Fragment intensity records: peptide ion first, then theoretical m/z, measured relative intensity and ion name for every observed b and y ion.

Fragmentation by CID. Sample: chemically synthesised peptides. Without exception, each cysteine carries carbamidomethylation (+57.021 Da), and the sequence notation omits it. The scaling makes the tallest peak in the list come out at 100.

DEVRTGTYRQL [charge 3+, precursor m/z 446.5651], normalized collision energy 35
245.0768 25 b2
290.1661 2 y4 2+
329.6614 1 b6 2+
340.6899 2 y5 2+
344.1452 2 b3
380.1852 5 b7 2+
416.2616 3 y3
419.7245 2 y7 2+
497.7751 14 y8 2+
539.7675 1 b9 2+
547.3093 100 y9 2+
579.3250 7 y4
603.7968 5 b10 2+
611.8306 1 y10 2+
680.3726 2 y5
759.3632 2 b7

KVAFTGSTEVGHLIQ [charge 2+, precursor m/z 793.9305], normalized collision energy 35
260.1605 2 y2
299.2078 1 b3
446.2762 4 b4
510.3035 2 y4
520.7722 4 y10 2+
539.2824 1 b11 2+
547.3239 4 b5
567.3250 7 y5
571.2960 1 y11 2+
604.3453 2 b6
607.8118 32 b12 2+
644.8303 2 y12 2+
664.3539 61 b13 2+
666.3933 7 y6
680.3488 4 y13 2+
691.3774 3 b7
720.8959 100 b14 2+
729.8830 6 y14 2+
896.4836 3 y8
921.4677 8 b9
983.5156 2 y9
1020.5360 14 b10
1040.5371 9 y10
1077.5575 7 b11
1141.5848 9 y11
1214.6165 11 b12
1288.6532 5 y12
1327.7004 6 b13
1359.6903 7 y13
1440.7845 4 b14
1458.7587 3 y14

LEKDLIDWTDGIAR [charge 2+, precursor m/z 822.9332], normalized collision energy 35
246.1561 2 y2
359.2401 2 y3
371.2289 4 b3
416.2616 48 y4
467.2249 9 y8 2+
486.2558 17 b4
523.7669 2 y9 2+
531.2885 10 y5
580.3090 2 y10 2+
599.3399 20 b5
632.3362 28 y6
643.8168 3 b11 2+
701.8699 78 y12 2+
712.4240 41 b6
766.3912 10 y13 2+
818.4155 10 y7
827.4509 1 b7
933.4424 100 y8
1013.5302 12 b8
1046.5265 60 y9
1114.5779 7 b9
1159.6106 31 y10
1229.6049 29 b10
1274.6376 35 y11
1286.6263 3 b11
1399.7103 7 b12
1402.7325 4 y12
1470.7474 6 b13

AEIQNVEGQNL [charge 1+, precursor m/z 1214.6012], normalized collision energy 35
431.2249 1 y4
442.2296 2 b4
556.2725 6 b5
560.2675 12 y5
655.3409 54 b6
659.3359 13 y6
773.3788 23 y7
784.3835 42 b7
841.4050 18 b8
901.4374 16 y8
969.4636 100 b9
1014.5214 22 y9
1083.5065 79 b10
1143.5641 1 y10

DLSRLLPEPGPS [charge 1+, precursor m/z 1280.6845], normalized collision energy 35
357.1768 1 y4
472.2514 5 b4
583.2722 8 y6
585.3355 4 b5
696.3563 3 y7
698.4196 12 b6
795.4723 4 b7
809.4404 17 y8
924.5149 100 b8
965.5414 3 y9
1052.5735 7 y10
1078.5891 10 b10
1165.6576 96 y11
1175.6418 9 b11

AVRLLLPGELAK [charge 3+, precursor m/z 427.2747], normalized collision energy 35
277.1947 5 b5 2+
307.6790 100 y6 2+
333.7367 82 b6 2+
364.2211 5 y7 2+
382.2631 6 b7 2+
440.2980 5 b4
517.2980 4 y5
553.3820 14 b5
555.3557 2 y10 2+
567.3557 5 b11 2+
614.3508 78 y6
666.4661 46 b6
727.4349 2 y7

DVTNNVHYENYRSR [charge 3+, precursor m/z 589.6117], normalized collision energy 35
215.1026 4 b2
316.1503 1 b3
348.1828 3 y5 2+
412.7041 2 y6 2+
494.2358 6 y7 2+
544.2361 2 b5
562.7653 23 y8 2+
581.3154 2 y4
612.2994 10 y9 2+
643.3046 2 b6
669.3209 7 y10 2+
726.3423 24 y11 2+
776.8662 100 y12 2+
780.3635 1 b7

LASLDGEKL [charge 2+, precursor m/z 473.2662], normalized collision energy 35
185.1284 27 b2
260.1969 6 y2
272.1605 6 b3
381.2056 5 y7 2+
385.2445 5 b4
389.2395 3 y3
407.7189 9 b8 2+
416.7242 3 y8 2+
446.2609 14 y4
500.2715 8 b5
561.2878 25 y5
674.3719 9 y6
686.3356 8 b7
761.4039 100 y7
814.4305 17 b8
832.4411 9 y8

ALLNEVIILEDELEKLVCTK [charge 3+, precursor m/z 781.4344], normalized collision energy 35
298.2125 3 b3
408.1911 2 y3
412.2554 3 b4
439.2442 2 y7 2+
495.7863 2 y8 2+
507.2596 2 y4
541.2980 4 b5
617.8210 4 y10 2+
620.3436 2 y5
640.3665 5 b6
682.3423 15 y11 2+
738.8843 13 y12 2+
748.4386 2 y6
753.4505 19 b7
795.4264 16 y13 2+
851.9684 44 y14 2+
866.5346 2 b8
877.4811 1 y7
901.5026 33 y15 2+
966.0239 23 y16 2+
968.0561 2 b17 2+
979.6187 2 b9
1023.0454 74 y17 2+
1079.5874 100 y18 2+
1108.6613 1 b10
1136.1294 1 y19 2+

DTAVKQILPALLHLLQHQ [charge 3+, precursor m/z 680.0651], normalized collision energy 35
217.0819 1 b2
284.1353 11 y2
288.1190 9 b3
378.7162 3 b7 2+
387.1874 11 b4
388.2141 16 y6 2+
412.1939 5 y3
435.2582 3 b8 2+
444.7561 6 y7 2+
483.7846 18 b9 2+
501.2982 5 y8 2+
515.2824 4 b5
519.3031 8 b10 2+
525.2780 19 y4
536.8167 3 y9 2+
575.8452 11 b11 2+
585.3431 29 y10 2+
638.3621 28 y5
641.8851 78 y11 2+
643.3409 15 b6
698.4272 6 y12 2+
700.9166 37 b13 2+
756.4250 21 b7
757.4587 48 b14 2+
762.4565 28 y13 2+
775.4210 45 y6
814.0007 16 b15 2+
826.5040 54 y14 2+
869.5091 50 b8
876.0381 6 y15 2+
878.0300 100 b16 2+
888.5050 21 y7
911.5567 7 y16 2+
946.5594 60 b17 2+
962.0806 1 y17 2+
1001.5891 5 y8
1037.5990 13 b10
1072.6262 3 y9
1150.6830 10 b11
1169.6790 22 y10
1263.7671 14 b12
1282.7631 1 y11

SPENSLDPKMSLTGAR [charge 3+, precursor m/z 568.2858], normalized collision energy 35
303.1775 1 y3
404.2252 3 y4
428.1776 1 b4
432.2420 1 y8 2+
480.7684 100 y9 2+
515.2096 2 b5
517.3093 2 y5
538.2819 2 y10 2+
550.2581 2 b10 2+
594.8239 2 y11 2+
604.3413 3 y6
638.3399 4 y12 2+
695.3614 7 y13 2+
735.3818 7 y7
743.3206 52 b7
759.8827 8 y14 2+

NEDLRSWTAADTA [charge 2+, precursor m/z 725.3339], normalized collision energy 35
244.0928 2 b2
306.1296 4 y3
359.1198 13 b3
377.1667 3 y4
448.2038 5 y5
472.2038 2 b4
537.2542 5 b9 2+
546.2776 2 y10 2+
549.2515 10 y6
572.7727 7 b10 2+
603.7911 3 y11 2+
628.3049 11 b5
630.2862 27 b11 2+
668.3124 3 y12 2+
680.8101 100 b12 2+
715.3369 9 b6
822.3629 6 y8
901.4163 21 b7
978.4639 6 y9
1002.4639 19 b8
1073.5011 22 b9
1091.5480 2 y10
1144.5382 28 b10
1206.5750 4 y11
1259.5651 11 b11

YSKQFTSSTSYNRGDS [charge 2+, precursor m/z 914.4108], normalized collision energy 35
379.1976 9 b3
434.1994 5 y4
450.1963 23 y8 2+
507.2562 50 b4
515.7457 5 b9 2+
537.2283 23 y10 2+
548.2423 14 y5
654.3246 64 b5
711.3057 27 y6
755.3723 64 b6
775.8654 14 b13 2+
789.3632 91 y14 2+
798.3376 41 y7
832.8792 23 y15 2+
842.4043 23 b7
861.8895 100 b15 2+
899.3854 14 y8
986.4174 45 y9
1030.4840 9 b9
1073.4495 73 y10
1174.4971 86 y11
1280.5793 5 b11
1321.5656 82 y12
1449.6240 45 y13

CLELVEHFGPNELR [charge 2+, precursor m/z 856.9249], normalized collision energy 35
274.1220 5 b2
288.2030 10 y2
403.1646 32 b3
417.2456 2 y3
485.2487 4 y8 2+
514.7471 4 b8 2+
516.2487 16 b4
531.2885 2 y4
549.7700 2 y9 2+
599.3042 5 y10 2+
615.3171 10 b5
628.3413 28 y5
648.8057 1 b11 2+
655.8462 21 y11 2+
685.3628 96 y6
713.3270 2 b12 2+
720.3675 23 y12 2+
744.3597 11 b6
769.8690 3 b13 2+
776.9095 7 y13 2+
832.4312 78 y7
881.4186 27 b7
969.4901 87 y8
1028.4869 50 b8
1085.5084 19 b9
1098.5327 100 y9
1182.5612 2 b10
1197.6011 43 y10
1296.6041 2 b11
1310.6852 15 y11
1425.6467 14 b12
1439.7278 8 y12
1538.7308 10 b13